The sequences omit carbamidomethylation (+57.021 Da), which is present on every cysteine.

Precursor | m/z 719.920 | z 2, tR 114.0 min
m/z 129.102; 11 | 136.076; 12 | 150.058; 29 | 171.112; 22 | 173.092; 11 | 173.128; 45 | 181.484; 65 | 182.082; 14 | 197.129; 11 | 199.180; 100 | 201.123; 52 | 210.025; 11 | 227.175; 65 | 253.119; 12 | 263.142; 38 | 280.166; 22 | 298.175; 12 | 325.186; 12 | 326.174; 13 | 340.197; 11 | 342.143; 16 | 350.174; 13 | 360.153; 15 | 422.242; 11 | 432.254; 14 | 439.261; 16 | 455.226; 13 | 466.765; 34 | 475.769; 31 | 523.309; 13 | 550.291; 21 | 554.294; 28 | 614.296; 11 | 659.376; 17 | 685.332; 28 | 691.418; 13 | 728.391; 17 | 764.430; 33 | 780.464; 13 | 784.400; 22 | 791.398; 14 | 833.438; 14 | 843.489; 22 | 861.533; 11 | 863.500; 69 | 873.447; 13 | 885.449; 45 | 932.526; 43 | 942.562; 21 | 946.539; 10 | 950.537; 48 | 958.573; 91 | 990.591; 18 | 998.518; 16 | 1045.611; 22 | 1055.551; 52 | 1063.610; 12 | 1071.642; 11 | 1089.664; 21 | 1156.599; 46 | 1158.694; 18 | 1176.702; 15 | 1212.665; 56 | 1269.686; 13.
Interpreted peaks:
150.058  y1 +M
263.142  y2 +L
350.174  y3 +S
659.376  y6 +PLV
1212.665  y11
227.175  b2 +IL
780.464  b7
439.261  b8(2+) +P
990.591  b9 +L
1089.664  b10 +V
1176.702  b11 +S
1158.694  b11-H2O
199.180  a2
325.186  internal LPN
340.197  internal PNK
554.294  internal PNKVD
Candidate sequences:
* ILPNKVDPLVSLM [confident]
Modifications: none | Monoisotopic mass: 1437.8265 Da | Share of listed intensity explained: 29% | Backbone bonds with an ion: 7 of 12 | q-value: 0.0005 | Source protein: 26S proteasome regulatory subunit 8 (PSMC5, P62195) | Location: 126-138 | Neutral mass: 1437.825 Da | Peptide ends: one end was not made by the enzyme | Residues the ladder does not order: P3-D7

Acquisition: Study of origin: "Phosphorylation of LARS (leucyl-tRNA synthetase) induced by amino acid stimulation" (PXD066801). The origin of the sample is Homo sapiens. The study asks which post-translational modifications leucyl-tRNA synthetase (LARS) acquires when cells are stimulated with amino acids, linked to its lysosomal, mTORC1-activating role. FLAG-tagged LARS expressed in HEK293T cells was affinity-purified after 24 h amino acid starvation or after 1 h amino acid restimulation, and the LARS gel band was analysed for phosphorylation. Sample details: strain: HEK293T; material: cells; genotype: overexpression of FLAG-tagged LARS; extract: anti-FLAG affinity purification, in-gel digest of LARS band. Proteins were proteolysed with trypsin. Spectrometer: Orbitrap Eclipse.